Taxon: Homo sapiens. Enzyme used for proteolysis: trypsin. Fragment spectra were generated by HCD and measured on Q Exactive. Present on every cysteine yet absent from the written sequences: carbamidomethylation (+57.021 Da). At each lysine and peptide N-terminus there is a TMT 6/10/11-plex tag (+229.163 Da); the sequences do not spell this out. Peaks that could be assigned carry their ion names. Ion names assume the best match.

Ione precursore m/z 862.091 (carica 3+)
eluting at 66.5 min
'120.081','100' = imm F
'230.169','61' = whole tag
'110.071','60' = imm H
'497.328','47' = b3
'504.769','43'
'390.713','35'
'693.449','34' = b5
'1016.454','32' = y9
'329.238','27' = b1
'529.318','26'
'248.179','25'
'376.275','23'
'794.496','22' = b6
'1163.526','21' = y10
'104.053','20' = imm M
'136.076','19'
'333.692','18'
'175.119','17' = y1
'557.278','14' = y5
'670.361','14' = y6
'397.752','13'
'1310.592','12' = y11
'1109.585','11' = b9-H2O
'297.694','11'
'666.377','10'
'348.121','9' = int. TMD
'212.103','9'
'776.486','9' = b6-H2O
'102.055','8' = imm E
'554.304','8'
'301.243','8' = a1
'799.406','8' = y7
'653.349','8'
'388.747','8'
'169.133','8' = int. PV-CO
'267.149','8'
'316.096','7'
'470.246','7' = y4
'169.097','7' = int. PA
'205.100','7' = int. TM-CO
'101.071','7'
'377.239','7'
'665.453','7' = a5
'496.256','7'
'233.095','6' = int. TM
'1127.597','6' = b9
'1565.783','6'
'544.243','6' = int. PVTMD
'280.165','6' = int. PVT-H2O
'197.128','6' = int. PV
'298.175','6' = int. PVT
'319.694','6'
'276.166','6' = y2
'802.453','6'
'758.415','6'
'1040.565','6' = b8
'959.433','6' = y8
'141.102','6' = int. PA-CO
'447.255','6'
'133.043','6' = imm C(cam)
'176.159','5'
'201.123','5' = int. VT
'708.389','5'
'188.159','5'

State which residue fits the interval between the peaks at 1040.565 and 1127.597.
The peaks are 87.032 apart, matching serine (S) with residue mass 87.032.

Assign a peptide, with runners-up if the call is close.
VPAPVTMDSFFFGCELSGHTR, 99%

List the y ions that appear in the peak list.
y1, y2, y4, y5, y6, y7, y8, y9, y10 and y11.

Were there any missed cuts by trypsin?
None present.

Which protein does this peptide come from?
Nucleoplasmin-3 (NPM3, O75607), residues 28 to 48.